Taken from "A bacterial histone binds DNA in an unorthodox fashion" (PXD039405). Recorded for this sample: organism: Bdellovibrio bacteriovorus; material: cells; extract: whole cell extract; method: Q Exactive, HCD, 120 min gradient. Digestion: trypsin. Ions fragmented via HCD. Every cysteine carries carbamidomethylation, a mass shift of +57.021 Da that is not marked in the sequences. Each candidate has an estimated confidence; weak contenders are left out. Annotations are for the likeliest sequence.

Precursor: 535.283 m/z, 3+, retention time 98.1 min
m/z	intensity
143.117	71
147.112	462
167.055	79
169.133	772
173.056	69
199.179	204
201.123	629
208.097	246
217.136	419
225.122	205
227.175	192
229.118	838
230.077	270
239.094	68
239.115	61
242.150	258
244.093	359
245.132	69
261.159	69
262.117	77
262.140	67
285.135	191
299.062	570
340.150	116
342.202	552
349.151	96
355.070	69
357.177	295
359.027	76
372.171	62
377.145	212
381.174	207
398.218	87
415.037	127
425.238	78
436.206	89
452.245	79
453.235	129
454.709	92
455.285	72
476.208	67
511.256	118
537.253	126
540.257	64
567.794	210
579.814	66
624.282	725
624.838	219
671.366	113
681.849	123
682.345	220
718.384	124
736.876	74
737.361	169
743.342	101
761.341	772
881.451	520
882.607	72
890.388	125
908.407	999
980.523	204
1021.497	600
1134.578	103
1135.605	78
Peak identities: y1 147.112, y2 262.140, y4 436.206, y5 537.253, y6 624.282, y7 761.341, y7++ 381.174, y8 908.407, y8++ 454.709, y9 1021.497, y9++ 511.256, y10 1134.578, y10++ 567.794, y12++ 681.849, b2 242.150, b3 357.177, y7-H2O 743.342, y7-H2O++ 372.171, y13-H2O++ 736.876, y13-NH3++ 737.361, b2-NH3 225.122, b3-NH3 340.150, b4-H2O 452.245, b4-NH3 453.235, int. LL-CO 199.179, int. DL-CO 201.123, int. LL 227.175, int. DL 229.118, int. QD 244.093, int. LF 261.159, int. FH 285.135, int. DLL 342.202, int. LFH 398.218, int. DLLL 455.285
Call: LQDLLLFHSTSSDK 0.99
PTMs: none
Molecular formula: C71H114N18O24
Intensity explained: 64%
Cleavages seen: 11 of 13
Organism: Bdellovibrio bacteriovorus
Measured neutral mass: 1602.827 Da
Residues the ladder does not order: L1-Q2